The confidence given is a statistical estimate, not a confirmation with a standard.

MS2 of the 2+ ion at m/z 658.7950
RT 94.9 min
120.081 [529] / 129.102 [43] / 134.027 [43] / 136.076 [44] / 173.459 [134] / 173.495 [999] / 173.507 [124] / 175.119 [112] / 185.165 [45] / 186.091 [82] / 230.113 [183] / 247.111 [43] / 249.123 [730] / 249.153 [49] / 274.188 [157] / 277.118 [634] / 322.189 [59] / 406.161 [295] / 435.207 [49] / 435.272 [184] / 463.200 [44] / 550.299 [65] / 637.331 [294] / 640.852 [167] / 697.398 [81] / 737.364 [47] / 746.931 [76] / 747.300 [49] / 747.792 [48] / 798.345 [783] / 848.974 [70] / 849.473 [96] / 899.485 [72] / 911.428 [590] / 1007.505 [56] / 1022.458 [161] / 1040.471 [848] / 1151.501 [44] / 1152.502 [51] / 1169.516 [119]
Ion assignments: [(175.119, "y1"), (322.189, "y2"), (435.272, "y3"), (550.299, "y4"), (637.331, "y5"), (798.345, "y6"), (911.428, "y7"), (1040.471, "y8"), (1169.516, "y9"), (277.118, "b2"), (406.161, "b3"), (1022.458, "y8-H2O"), (1151.501, "y9-H2O"), (249.123, "a2"), (120.081, "imm. F"), (1152.502, "y9-H2O M+1")]
Sequence: FEELC(cm)SDLFR
How sure: secure, 99%
Modified residues: carboxymethylation on C5; Theoretical neutral mass: 1315.5755 Da; Mass error: -0.0 ppm; Cleavages seen: 9 of 9; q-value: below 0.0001; Order not fixed by the main ion series: none

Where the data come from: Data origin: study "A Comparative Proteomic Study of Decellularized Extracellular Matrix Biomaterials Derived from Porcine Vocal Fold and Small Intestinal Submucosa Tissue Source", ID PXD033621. Source organism: Sus scrofa. The sample: material: vocal fold; treatment: native (not decellularized). Protease: trypsin. The mass spectrometer was Orbitrap Fusion.